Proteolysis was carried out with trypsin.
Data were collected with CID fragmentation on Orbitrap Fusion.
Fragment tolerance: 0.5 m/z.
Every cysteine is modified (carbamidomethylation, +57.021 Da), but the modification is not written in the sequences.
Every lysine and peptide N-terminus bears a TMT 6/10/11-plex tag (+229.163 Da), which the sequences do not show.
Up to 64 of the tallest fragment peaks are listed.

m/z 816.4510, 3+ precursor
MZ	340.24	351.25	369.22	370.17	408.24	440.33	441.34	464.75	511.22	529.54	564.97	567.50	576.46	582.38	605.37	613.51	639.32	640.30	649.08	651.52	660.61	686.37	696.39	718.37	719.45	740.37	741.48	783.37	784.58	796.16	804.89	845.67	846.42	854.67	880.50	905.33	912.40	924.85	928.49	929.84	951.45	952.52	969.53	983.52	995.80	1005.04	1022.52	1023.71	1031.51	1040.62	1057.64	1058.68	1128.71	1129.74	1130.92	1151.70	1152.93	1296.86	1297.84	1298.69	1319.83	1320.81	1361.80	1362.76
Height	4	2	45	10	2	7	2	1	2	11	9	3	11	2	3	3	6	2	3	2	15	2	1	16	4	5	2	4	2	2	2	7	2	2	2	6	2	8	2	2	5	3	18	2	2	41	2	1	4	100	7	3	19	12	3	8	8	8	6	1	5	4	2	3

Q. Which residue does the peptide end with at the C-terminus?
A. Arginine (R).

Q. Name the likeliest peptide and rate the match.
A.
  MIMLPLEAPAPAATATGAAAPPR | 0.99

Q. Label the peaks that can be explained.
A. {"y3": 369.22, "b19(2+)": 1005.04, "b8": 1128.71, "b4": 718.37, "y15(2+)": 660.61, "b8 iso1": 1129.74, "b7(2+)": 529.54, "y13(2+)": 576.46, "y3 iso1": 370.17, "b8(2+)": 564.97, "b17-H2O(2+)": 924.85, "b10": 1296.86, "y13": 1151.70, "b15-H2O(2+)": 845.67, "y4": 440.33, "b7": 1057.64, "b10 iso1": 1297.84, "b16(2+)": 905.33, "y7": 639.32, "y15": 1319.83, "y8": 740.37, "y15 iso1": 1320.81, "b4 iso1": 719.45, "b7 iso1": 1058.68, "b3": 605.37, "y13-H2O(2+)": 567.50, "y6": 582.38, "y10": 912.40, "y5": 511.22, "y15-H2O(2+)": 651.52, "y8 iso1": 741.48, "y4 iso1": 441.34, "y7 iso1": 640.30}

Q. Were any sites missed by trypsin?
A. Missed sites: 0.

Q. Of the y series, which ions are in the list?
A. y3, y4, y5, y6, y7, y8, y10, y13 and y15.